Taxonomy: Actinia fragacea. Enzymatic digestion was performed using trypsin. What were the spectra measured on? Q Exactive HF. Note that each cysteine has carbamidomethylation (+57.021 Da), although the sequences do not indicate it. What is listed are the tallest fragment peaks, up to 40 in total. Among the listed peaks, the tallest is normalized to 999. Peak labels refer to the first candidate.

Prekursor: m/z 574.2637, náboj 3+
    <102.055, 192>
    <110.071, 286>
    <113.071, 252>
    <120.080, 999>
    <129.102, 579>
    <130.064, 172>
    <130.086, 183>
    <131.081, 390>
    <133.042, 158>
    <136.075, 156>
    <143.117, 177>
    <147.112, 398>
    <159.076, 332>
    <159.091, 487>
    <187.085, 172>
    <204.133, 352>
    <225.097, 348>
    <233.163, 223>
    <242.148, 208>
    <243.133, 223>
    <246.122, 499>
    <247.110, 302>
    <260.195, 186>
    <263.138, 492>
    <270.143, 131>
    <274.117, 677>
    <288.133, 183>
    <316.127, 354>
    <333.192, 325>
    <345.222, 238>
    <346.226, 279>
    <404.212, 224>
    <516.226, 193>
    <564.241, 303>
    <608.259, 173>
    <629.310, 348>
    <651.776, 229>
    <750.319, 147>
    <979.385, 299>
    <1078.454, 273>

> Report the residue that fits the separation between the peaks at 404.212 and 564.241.
For a gap of 160.029, the match is cysteine (C) with carbamidomethylation, with residue mass 160.031.

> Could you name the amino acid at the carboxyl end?
That is lysine (K).

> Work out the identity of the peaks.
immonium E = 102.06, immonium H = 110.07, immonium F = 120.08, y1-H2O = 129.10, y1-NH3 = 130.09, a2 = 131.08, immonium C(cam) = 133.04, y1 = 147.11, b2 = 159.08, immonium W = 159.09, y2 = 204.13, int. SH = 225.10, b3-H2O = 288.13, y4 = 404.21, y5 = 564.24, y10 2+ = 608.26, y11 2+ = 651.78, y6 = 750.32, y8 = 979.39, y9 = 1078.45

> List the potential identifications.
GTFISHVNDWCAEGK
Assignment confidence: 99%